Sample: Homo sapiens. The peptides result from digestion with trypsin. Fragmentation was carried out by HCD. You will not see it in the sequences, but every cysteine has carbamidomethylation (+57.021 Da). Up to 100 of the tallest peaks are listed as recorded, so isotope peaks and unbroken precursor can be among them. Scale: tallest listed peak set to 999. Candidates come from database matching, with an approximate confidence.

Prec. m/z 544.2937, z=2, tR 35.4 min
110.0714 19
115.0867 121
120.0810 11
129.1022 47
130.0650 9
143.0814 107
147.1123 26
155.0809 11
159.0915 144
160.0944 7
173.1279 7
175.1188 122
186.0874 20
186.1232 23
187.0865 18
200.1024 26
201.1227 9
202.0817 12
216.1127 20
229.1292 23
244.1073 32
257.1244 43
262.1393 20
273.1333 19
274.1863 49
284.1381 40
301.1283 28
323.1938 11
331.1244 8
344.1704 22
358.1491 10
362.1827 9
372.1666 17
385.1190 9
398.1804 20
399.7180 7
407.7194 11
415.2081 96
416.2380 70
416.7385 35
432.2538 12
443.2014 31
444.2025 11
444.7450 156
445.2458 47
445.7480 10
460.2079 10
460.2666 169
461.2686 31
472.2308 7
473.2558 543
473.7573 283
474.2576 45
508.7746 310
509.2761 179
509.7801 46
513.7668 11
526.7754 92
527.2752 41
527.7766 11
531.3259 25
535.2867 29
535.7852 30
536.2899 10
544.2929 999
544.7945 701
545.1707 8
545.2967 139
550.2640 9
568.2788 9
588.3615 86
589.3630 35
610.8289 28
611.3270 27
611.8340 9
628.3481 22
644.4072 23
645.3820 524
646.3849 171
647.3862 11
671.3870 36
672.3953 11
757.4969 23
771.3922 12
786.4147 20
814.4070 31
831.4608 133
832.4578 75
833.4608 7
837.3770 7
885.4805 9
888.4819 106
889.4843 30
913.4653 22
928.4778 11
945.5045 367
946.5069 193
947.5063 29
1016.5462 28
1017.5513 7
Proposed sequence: AAGGWGKWVR
Confidence: 99%
PTMs: none
Precursor mass error: +0.5 ppm
Explained intensity: 89%
Bond coverage: 9 of 9
Protein: BTB/POZ domain-containing protein KCTD17 (KCTD17, Q8N5Z5)
Peaks accounted for: 175.12: y1 | 274.19: y2 | 460.27: y3 | 588.36: y4 | 645.38: y5 | 323.19: y5²⁺ | 831.46: y6 | 416.24: y6²⁺ | 888.48: y7 | 444.75: y7²⁺ | 945.50: y8 | 473.26: y8²⁺ | 1016.55: y9 | 508.77: y9²⁺ | 143.08: b2 | 200.10: b3 | 257.12: b4 | 443.20: b5 | 913.47: b9 | 407.72: y6-NH3²⁺ | 928.48: y8-NH3 | 115.09: a2 | 229.13: a4 | 415.21: a5 | 535.29: parent-H2O²⁺ | 535.79: parent-NH3²⁺ | 544.29: parent²⁺ | 186.09: internal-AGG | 186.12: internal-GK | 216.11: internal-GW-CO | 244.11: internal-GW | 301.13: internal-GGW | 358.15: internal-GGWG | 372.17: internal-AGGW | 159.09: W immonium | 160.09: W immonium isotope | 416.74: y6²⁺ isotope | 444.20: b5 isotope | 445.25: y7²⁺ isotope | 445.75: y7²⁺ 2nd isotope | 461.27: y3 isotope | 473.76: y8²⁺ isotope | 474.26: y8²⁺ 2nd isotope | 509.28: y9²⁺ isotope | 509.78: y9²⁺ 2nd isotope | 536.29: parent-NH3²⁺ isotope | 544.79: parent²⁺ isotope | 545.30: parent²⁺ 2nd isotope | 589.36: y4 isotope | 646.38: y5 isotope | 647.39: y5 2nd isotope | 832.46: y6 isotope | 833.46: y6 2nd isotope | 889.48: y7 isotope | 946.51: y8 isotope | 947.51: y8 2nd isotope | 1017.55: y9 isotope